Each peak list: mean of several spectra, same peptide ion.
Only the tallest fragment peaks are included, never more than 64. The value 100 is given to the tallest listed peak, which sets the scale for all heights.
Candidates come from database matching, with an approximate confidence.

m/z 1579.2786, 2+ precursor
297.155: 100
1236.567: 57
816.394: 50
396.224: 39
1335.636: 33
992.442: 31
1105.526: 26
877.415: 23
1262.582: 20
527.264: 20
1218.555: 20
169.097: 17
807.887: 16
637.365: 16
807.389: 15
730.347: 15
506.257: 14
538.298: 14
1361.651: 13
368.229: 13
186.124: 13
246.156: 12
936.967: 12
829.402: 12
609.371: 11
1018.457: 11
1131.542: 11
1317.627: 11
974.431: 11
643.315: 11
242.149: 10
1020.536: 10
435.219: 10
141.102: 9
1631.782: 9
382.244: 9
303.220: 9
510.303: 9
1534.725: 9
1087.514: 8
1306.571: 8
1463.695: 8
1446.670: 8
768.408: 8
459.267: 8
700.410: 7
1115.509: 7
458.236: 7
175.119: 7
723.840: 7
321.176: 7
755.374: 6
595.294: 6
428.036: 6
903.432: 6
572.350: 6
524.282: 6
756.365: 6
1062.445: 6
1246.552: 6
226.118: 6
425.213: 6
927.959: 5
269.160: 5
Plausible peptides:
- H[+79.9663]VAEVKEGLNKAGLPAQVMIDFSHANSSK: firm, 99%
Mods: phosphorylation on H1
Chemical formula: C134H218N39O45PS
Monoisotopic mass: 3156.5427 Da
Explained intensity: 66%
Bond coverage: 14 of 28
Protein: Phospho-2-dehydro-3-deoxyheptonate aldolase, Phe-sensitive (aroG, P0AB91)
Marked peaks: 141.102 (int. PA-CO) | 169.097 (int. PA) | 242.149 (int. AGL) | 297.155 (int. PAQ) | 321.176 (y3) | 396.224 (int. PAQV) | 435.219 (y4) | 506.257 (y5) | 527.264 (int. PAQVM) | 643.315 (y6) | 730.347 (y7) | 755.374 (b14-NH3^2+) | 807.389 (y15-H2O^2+) | 807.887 (y15-NH3^2+) | 816.394 (y15^2+) | 877.415 (y8) | 927.959 (y18-H2O^2+) | 936.967 (y18^2+) | 974.431 (y9-H2O) | 992.442 (y9) | 1087.514 (y10-H2O) | 1105.526 (y10) | 1218.555 (y11-H2O) | 1236.567 (y11) | 1317.627 (y12-H2O) | 1335.636 (y12) | 1446.670 (y13-NH3) | 1463.695 (y13) | 1534.725 (y14) | 1631.782 (y15)

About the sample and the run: Species of origin: Escherichia coli. The experiment used HCD for fragmentation.